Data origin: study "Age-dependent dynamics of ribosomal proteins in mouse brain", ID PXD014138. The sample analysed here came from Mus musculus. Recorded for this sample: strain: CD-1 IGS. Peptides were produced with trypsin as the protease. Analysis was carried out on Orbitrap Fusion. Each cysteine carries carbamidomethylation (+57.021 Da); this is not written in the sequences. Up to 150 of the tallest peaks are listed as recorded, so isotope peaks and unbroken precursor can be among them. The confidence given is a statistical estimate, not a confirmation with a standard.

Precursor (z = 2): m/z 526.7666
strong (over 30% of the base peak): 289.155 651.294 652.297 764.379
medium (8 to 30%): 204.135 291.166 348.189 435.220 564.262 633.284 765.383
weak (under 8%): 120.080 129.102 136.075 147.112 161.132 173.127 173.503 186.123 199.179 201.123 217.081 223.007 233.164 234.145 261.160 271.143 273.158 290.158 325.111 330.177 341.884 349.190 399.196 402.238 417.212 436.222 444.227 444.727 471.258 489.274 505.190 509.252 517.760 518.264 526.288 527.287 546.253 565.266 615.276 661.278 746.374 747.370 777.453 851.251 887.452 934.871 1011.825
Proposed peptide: [Formyl]-FLLSESGSGK
Estimated probability: 0.70
Also possible: other (0.30)
Measured neutral mass: 1051.519 Da
Fragment ions:
ion	m/z
imm F	120.080
y1-H2O	129.102
y1	147.112
int LS-CO	173.127
y2-H2O	186.123
int LS	201.123
y2	204.135
int SE	217.081
a2	261.160
b2-H2O	271.143
y3-H2O	273.158
b2	289.155
b2 isotope	290.158
y3	291.166
y4-H2O	330.177
y4	348.189
y4 isotope	349.190
b3	402.238
y5-H2O	417.212
y5	435.220
y5 isotope	436.222
b4-H2O	471.258
b4	489.274
precursor-H2O²⁺	517.760
precursor-H2O²⁺ isotope	518.264
y6-H2O	546.253
y6	564.262
y6 isotope	565.266
y7-H2O	633.284
y7	651.294
y7 isotope	652.297
y8-H2O	746.374
y8-H2O isotope	747.370
y8	764.379
y8 isotope	765.383